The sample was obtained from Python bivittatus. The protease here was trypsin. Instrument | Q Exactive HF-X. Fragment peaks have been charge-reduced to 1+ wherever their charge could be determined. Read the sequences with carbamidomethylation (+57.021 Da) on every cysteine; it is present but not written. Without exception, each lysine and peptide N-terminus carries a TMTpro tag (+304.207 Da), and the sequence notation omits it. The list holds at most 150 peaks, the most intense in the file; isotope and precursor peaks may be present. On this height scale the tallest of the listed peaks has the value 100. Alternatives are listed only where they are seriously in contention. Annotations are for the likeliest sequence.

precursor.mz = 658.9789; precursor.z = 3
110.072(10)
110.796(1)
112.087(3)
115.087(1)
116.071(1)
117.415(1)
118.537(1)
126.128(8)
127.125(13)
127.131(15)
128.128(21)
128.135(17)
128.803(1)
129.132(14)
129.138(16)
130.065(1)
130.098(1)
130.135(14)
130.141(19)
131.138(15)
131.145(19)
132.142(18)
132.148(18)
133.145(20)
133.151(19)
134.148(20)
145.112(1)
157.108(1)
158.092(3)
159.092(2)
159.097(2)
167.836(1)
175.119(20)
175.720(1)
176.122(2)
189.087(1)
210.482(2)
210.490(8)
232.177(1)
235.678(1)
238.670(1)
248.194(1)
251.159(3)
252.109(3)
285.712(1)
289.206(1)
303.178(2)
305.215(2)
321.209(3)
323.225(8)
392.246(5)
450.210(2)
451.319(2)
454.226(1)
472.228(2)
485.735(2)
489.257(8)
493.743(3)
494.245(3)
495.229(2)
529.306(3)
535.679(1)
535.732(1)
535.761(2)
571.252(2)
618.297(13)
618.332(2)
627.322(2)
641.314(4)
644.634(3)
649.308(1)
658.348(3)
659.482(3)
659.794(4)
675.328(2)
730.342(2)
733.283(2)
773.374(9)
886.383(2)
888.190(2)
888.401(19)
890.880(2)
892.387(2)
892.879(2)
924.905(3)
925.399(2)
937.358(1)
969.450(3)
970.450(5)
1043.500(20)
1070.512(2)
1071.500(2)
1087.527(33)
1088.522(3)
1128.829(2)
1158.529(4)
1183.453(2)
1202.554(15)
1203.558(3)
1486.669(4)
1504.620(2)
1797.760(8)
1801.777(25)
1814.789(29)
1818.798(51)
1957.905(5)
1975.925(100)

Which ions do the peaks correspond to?
1087.527 y8, 128.128 reporter ion, 134.148 reporter ion, 175.119 y1, 133.145 reporter ion, 131.145 reporter ion, 133.151 reporter ion, 130.141 reporter ion, 888.401 b5, 132.142 reporter ion, 132.148 reporter ion, 128.135 reporter ion, 129.138 reporter ion, 131.138 reporter ion, 1202.554 y9, 127.131 reporter ion, 129.132 reporter ion, 130.135 reporter ion, 127.125 reporter ion, 618.297 y4, 110.072 Imm-H, 773.374 b4, 489.257 y3, 126.128 reporter ion, 392.246 b1, 1486.669 b10, 969.450 y7-NH3, 529.306 b2, 158.092 y1-NH3, 494.245 y7++ iso1, 112.087 Imm-R-NH3, 1203.558 y9 iso1, 1088.522 y8 iso1, 493.743 y7++, 305.215 cleaved tag, 176.122 y1 iso1, 303.178 y2, 472.228 y3-NH3, 495.229 b6++, 159.092 Imm-W, 157.108 y1-H2O

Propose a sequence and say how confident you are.
#1 SHEDDTPRDEWQR | 99%

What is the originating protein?
poly(ADP-ribose) glycohydrolase (PARG, A0A9F2R6K2), residues 208 to 220.